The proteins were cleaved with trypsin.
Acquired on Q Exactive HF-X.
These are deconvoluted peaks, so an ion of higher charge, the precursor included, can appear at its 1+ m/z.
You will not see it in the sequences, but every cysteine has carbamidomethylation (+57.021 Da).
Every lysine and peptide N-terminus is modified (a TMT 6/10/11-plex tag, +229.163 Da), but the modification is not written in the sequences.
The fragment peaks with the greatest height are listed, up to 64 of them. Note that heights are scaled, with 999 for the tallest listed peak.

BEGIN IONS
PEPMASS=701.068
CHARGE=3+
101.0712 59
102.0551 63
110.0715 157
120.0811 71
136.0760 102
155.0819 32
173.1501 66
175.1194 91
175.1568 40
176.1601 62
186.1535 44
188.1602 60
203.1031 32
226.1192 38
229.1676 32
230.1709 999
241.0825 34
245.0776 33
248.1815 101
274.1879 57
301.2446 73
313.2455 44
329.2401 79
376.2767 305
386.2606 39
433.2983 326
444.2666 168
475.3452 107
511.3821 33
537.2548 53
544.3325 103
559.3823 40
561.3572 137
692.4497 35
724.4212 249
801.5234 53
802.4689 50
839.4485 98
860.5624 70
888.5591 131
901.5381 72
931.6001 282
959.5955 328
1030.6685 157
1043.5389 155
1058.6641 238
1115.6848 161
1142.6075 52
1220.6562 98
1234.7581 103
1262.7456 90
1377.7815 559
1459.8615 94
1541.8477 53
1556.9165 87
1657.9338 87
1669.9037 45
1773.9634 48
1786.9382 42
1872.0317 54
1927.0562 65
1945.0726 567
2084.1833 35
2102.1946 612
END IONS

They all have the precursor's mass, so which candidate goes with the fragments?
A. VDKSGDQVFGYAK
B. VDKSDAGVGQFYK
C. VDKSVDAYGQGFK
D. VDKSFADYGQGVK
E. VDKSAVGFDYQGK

Final answer: E, VDKSAVGFDYQGK.

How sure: 99%
Assignments:
101.0712  Imm-Q
120.0811  Imm-F
136.0760  Imm-Y
230.1709  cleaved tag
301.2446  a1
329.2401  b1
376.2767  y1
433.2983  y2
444.2666  b2
544.3325  y3-NH3
561.3572  y3
724.4212  y4
801.5234  b3
839.4485  y5
860.5624  a4
888.5591  b4
931.6001  a5
959.5955  b5
1030.6685  a6
1043.5389  y7
1058.6641  b6
1115.6848  b7
1142.6075  y8
1234.7581  a8
1262.7456  b8
1377.7815  b9
1657.9338  y11